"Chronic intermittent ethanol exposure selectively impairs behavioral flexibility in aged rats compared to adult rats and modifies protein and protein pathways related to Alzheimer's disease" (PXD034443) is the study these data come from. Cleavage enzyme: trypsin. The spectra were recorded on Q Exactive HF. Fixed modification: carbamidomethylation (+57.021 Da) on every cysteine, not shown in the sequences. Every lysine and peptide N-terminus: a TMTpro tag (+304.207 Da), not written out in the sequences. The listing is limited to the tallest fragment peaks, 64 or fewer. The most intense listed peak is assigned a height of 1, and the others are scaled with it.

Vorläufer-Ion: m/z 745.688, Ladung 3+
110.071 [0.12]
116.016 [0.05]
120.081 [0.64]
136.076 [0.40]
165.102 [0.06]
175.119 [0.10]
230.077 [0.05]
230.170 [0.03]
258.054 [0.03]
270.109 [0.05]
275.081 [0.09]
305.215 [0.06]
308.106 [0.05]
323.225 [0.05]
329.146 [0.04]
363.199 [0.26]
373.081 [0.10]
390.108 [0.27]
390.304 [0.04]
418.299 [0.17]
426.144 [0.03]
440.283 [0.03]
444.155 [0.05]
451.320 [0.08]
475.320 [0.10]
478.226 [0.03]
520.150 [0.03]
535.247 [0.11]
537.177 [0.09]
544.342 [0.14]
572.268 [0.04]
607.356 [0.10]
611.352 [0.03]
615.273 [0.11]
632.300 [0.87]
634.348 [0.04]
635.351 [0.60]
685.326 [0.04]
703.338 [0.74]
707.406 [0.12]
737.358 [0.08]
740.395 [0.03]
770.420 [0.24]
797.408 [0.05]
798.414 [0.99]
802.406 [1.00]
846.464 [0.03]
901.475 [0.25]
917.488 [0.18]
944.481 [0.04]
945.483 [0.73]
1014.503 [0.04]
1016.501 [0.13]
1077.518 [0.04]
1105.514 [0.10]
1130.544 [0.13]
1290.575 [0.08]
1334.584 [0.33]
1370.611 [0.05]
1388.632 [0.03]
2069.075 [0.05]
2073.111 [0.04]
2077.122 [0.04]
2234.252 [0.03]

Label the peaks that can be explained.
  120.08 F immonium
  136.08 Y immonium
  175.12 y1
  230.08 ND internal
  270.11 PGD internal
  275.08 CN internal
  305.22 tag ion
  308.11 FC internal
  329.15 NDV internal
  363.20 y3
  390.11 CND internal
  390.30 a1
  418.30 b1
  475.32 b2
  478.23 y4
  535.25 y5
  537.18 FCND internal
  607.36 a3
  615.27 y6-NH3
  632.30 y6
  635.35 b3
  685.33 y7-H2O
  703.34 y7
  770.42 a4
  798.41 b4
  802.41 y8
  901.48 y9
  917.49 a5
  945.48 b5
  1016.50 y10
  1077.52 a6
  1105.51 b6
  1130.54 y11
  1290.58 y12
  1334.58 b8

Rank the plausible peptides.
LGCYFCNDVVAPGDSTR (0.99)

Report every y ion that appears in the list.
y1, y3, y4, y5, y6, y7, y8, y9, y10, y11 and y12.

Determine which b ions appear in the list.
b1, b2, b3, b4, b5, b6 and b8.

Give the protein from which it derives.
Ubiquitin-like modifier-activating enzyme ATG7 (Atg7, Q641Y5), residues 543 to 559.

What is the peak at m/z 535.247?
m/z 535.247 is labelled y5, which refers to the last 5 residues (GDSTR), charge 1+.